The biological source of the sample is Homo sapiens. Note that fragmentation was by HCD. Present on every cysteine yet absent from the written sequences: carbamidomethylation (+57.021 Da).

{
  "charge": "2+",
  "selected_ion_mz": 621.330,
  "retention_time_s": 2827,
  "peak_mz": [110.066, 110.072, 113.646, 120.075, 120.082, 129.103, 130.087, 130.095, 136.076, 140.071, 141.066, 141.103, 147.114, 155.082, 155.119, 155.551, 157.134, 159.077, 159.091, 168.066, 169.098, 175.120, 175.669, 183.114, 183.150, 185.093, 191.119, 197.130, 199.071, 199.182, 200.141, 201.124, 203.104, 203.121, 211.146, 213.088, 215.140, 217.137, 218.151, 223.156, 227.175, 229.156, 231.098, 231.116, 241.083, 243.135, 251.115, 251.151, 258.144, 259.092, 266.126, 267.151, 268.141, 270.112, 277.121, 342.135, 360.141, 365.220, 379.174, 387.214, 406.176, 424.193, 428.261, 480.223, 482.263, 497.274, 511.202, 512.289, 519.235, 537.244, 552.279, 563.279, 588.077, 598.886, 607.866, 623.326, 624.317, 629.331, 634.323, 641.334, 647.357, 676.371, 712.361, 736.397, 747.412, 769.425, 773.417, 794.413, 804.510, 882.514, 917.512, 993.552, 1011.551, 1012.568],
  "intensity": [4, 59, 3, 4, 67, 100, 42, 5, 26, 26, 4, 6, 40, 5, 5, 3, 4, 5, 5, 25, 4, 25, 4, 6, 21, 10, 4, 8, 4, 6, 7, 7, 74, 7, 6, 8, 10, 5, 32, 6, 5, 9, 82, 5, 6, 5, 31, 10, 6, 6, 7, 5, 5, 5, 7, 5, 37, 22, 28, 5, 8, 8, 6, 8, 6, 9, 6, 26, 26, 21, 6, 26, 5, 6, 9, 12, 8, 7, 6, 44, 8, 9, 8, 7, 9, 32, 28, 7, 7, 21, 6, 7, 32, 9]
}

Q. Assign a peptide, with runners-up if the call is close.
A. TEELKEFFAK
Conf.: 0.99

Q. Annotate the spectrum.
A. 147.11: y1; 218.15: y2; 365.22: y3; 512.29: y4; 641.33: y5; 769.43: y6; 882.51: y7; 1011.55: y8; 231.10: b2; 360.14: b3; 129.10: y1-H2O; 130.09: y1-NH3; 200.14: y2-H2O; 201.12: y2-NH3; 623.33: y5-H2O; 993.55: y8-H2O; 497.27: y8-H2O++; 213.09: b2-H2O; 342.14: b3-H2O; 712.36: b6-H2O; 203.10: a2; 215.14: int EL-CO; 241.08: int EE-H2O; 243.14: int EL; 258.14: int KE; 259.09: int EE; 277.12: int EF; 120.08: F immonium

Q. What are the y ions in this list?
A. y1, y2, y3, y4, y5, y6, y7 and y8.

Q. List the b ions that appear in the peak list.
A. b2 and b3.